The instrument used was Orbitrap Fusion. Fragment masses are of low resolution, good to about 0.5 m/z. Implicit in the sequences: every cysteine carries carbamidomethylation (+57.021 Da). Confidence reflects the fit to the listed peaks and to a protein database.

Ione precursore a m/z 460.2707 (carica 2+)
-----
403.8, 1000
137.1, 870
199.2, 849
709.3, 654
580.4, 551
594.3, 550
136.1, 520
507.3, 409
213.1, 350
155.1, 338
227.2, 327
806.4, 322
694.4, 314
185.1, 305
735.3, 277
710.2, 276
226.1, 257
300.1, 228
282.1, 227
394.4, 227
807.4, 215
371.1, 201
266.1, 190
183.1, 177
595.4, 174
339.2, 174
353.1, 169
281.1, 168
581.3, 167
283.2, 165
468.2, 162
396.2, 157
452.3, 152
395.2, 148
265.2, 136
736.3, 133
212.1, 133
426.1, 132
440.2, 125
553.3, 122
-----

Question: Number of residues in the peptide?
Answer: Residue count: 9.

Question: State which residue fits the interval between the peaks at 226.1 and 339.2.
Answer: The observed gap, 113.1, agrees with the residue mass of leucine or isoleucine (L/I), 113.1.

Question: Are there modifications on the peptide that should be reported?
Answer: Yes, it carries a heavy SILAC label on K9.

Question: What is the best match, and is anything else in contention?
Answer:
#1 LPDSPALAK(+8) [0.99]

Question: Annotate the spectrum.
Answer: 403.8 y8++, 137.1 y1-H2O, 709.3 y7, 594.3 y6, 507.3 y5, 155.1 y1, 806.4 y8, 694.4 b7, 710.2 y7 isotope, 226.1 y2, 807.4 y8 isotope, 183.1 a2, 595.4 y6 isotope, 339.2 y3, 581.3 b6, 553.3 a6

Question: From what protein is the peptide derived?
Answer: Stromal interaction molecule 1 (STIM1, Q13586), residues 572 to 580.

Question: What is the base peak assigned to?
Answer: The ion observed at m/z 403.8 is y8++. It represents the last 8 residues (PDSPALAK), charge 2+.

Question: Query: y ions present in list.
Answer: y1, y2, y3, y5, y6, y7 and y8.

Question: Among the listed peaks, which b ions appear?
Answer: b6 and b7.